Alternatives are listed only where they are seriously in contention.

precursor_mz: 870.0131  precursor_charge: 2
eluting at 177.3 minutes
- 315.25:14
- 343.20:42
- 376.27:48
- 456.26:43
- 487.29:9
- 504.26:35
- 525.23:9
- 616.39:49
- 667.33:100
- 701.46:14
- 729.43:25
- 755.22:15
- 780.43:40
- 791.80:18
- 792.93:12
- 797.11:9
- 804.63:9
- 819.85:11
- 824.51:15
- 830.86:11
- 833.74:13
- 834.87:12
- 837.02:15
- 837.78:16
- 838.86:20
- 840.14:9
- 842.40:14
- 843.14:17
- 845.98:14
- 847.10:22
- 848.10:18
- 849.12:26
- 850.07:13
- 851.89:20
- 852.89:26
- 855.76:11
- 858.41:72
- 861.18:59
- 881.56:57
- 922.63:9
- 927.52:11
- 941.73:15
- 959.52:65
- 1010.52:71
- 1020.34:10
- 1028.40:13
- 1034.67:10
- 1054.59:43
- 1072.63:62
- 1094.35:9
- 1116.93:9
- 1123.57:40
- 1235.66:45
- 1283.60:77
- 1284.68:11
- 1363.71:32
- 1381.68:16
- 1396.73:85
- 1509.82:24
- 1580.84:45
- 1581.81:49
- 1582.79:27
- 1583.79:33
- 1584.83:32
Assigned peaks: y1 +K[+229.1629] at 376.27, y2 +Q at 504.26, y3 +Y at 667.33, y4 +I at 780.43, y5 +T at 881.56, y6 +E at 1010.52, y7 +L at 1123.57, y8 +C[+57.0215] at 1283.60, y9 +L at 1396.73, b1 +[+229.1629]-L at 343.20, b2 +L at 456.26, b3 +C[+57.0215] at 616.39, b4 +L at 729.43, b5 +E at 858.41, b6 +T at 959.52, b7 +I at 1072.63, b8 +Y at 1235.66, b9 +Q at 1363.71, y2-NH3 at 487.29, b7-H2O at 1054.59, a1 at 315.25, a4 at 701.46, p-H2O(2+) at 861.18, y8 M+1 at 1284.68
Top candidate: [+229.1629]-LLC[+57.0215]LETIYQK[+229.1629]
Certainty: 99%
Formula: C74[13C]8H137N15[15N]2O21S
Calculated monoisotopic mass: 1738.0105 Da
Share of listed intensity explained: 62%
Source protein: Haloacid dehalogenase-like hydrolase domain-containing 5 (HDHD5, Q9BXW7)
Location: 256-265
Precursor neutral mass: 1738.012 Da
Specificity: one end was not made by the enzyme
Stretches of unproven order: none

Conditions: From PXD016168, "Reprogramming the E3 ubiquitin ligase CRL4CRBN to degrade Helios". The analysed material came from Homo sapiens. Recorded for this sample: run type: fraction series; strain: Jurkat; material: cells; health: T-cell acute lymphoblastic leukemia cell line; time: 4 hours; tmt channels: vehicle (DMSO) x3, ALV1 1 µM, ALV2 1 µM; fraction: 5. enzyme=trypsin. Fragmentation by CID; spectra measured on Orbitrap Fusion Lumos. Fragments were measured at unit resolution, so match them within 0.5 m/z.